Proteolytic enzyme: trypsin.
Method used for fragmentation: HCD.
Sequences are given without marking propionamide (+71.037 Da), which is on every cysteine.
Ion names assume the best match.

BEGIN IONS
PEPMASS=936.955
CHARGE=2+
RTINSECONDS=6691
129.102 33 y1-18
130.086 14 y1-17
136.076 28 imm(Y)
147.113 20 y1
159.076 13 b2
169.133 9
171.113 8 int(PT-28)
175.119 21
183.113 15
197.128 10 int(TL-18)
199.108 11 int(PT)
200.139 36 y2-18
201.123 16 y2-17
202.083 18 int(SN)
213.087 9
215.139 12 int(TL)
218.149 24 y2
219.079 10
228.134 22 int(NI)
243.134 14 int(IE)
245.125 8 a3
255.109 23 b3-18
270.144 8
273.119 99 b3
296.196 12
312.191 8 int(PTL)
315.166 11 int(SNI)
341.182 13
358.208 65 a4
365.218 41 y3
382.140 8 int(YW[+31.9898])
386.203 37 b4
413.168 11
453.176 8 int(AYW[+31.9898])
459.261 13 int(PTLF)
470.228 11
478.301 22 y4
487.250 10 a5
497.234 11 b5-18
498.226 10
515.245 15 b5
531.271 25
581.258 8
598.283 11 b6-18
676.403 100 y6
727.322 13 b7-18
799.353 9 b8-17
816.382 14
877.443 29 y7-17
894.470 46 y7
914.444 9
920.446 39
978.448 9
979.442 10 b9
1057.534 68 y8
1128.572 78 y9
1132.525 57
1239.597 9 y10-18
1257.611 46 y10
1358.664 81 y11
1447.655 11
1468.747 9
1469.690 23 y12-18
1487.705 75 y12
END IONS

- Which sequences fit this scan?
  {"ASNIETEAYW[+31.9898]PTLFAK": "90%"}

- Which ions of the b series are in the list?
  b2, b3, b4, b5 and b9.

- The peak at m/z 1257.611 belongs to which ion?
  The annotation at m/z 1257.611 is y10, which stands for the last 10 residues (EAYWPTLFAK), charge 1+.

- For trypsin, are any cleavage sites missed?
  The peptide contains none.

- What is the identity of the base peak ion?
  m/z 676.403: y6, the last 6 residues (PTLFAK), charge 1+.